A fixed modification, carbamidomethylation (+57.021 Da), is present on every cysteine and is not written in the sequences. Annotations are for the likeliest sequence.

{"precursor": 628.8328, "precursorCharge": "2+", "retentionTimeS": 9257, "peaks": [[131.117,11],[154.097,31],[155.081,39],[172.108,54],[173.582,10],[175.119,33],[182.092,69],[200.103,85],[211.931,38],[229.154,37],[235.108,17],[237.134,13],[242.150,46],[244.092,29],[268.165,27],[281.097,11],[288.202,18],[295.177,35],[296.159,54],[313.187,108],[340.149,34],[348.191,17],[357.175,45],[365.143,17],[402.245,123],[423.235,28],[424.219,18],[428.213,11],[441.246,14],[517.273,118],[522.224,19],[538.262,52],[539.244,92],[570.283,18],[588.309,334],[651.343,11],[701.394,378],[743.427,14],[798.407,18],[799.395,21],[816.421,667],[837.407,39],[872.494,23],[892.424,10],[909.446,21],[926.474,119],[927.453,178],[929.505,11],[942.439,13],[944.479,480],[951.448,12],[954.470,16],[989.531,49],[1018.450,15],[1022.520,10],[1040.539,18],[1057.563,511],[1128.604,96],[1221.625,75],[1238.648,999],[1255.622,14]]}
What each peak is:
mz,ion
175.119,y1 +R
288.202,y2 +L
402.245,y3 +N
517.273,y4 +D
588.309,y5 +A
701.394,y6 +L
816.421,y7 +D
944.479,y8 +Q
1057.563,y9 +L
1128.604,y10 +A
200.103,b2 +QA
313.187,b3 +L
441.246,b4 +Q
798.407,y7-H2O
799.395,y7-NH3
926.474,y8-H2O
927.453,y8-NH3
1040.539,y9-NH3
182.092,b2-H2O
295.177,b3-H2O
296.159,b3-NH3
423.235,b4-H2O
424.219,b4-NH3
538.262,b5-H2O
539.244,b5-NH3
651.343,b6-H2O
837.407,b8-H2O
951.448,b9-H2O
172.108,a2
242.150,internal LQ
244.092,internal QD
357.175,internal LQD
428.213,internal ALQD
Proposed sequence: QALQDLADNLR 99%
Mods: none | Elemental formula: C52H89N17O19 | Calculated monoisotopic mass: 1255.6521 Da | Precursor error: -0.8 ppm | Matched intensity: 71% | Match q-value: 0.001 | Specificity: one end was not made by the enzyme | Residues whose order the peaks leave open: none

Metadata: Sample source (organism): Schaalia odontolytica. Cleaved with trypsin. These spectra were measured on Orbitrap Fusion.